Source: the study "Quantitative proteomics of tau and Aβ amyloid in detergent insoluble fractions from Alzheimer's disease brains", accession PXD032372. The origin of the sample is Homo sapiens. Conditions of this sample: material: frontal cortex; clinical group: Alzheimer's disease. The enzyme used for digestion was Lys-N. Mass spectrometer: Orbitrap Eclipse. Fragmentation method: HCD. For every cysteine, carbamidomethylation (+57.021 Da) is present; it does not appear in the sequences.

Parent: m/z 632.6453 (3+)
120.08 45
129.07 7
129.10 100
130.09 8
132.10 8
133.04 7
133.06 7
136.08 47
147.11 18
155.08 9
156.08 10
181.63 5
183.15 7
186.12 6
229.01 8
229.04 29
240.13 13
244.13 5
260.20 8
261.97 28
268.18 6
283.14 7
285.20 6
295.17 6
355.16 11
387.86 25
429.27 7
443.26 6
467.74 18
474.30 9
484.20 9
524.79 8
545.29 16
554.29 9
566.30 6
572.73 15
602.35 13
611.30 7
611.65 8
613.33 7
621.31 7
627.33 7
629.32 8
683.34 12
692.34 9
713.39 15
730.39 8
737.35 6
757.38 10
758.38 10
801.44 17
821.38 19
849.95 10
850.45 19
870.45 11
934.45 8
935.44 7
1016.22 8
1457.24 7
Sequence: KEQKDWFIEM(+15.99)PTEAK
Probability correct: 0.90
Molecular formula: C85H130N20O27S; Bonds covered: 6 of 14; Source protein: Microtubule-associated protein 2 (MAP2, P11137); Position in protein: 260-274
Peak identities: 120.08 Imm-F; 129.10 y1-H2O; 130.09 y1-NH3; 147.11 y1; 240.13 b2-H2O; 545.29 y5; 611.30 b5-H2O; 629.32 b5; 692.34 y6; 821.38 y7; 934.45 y8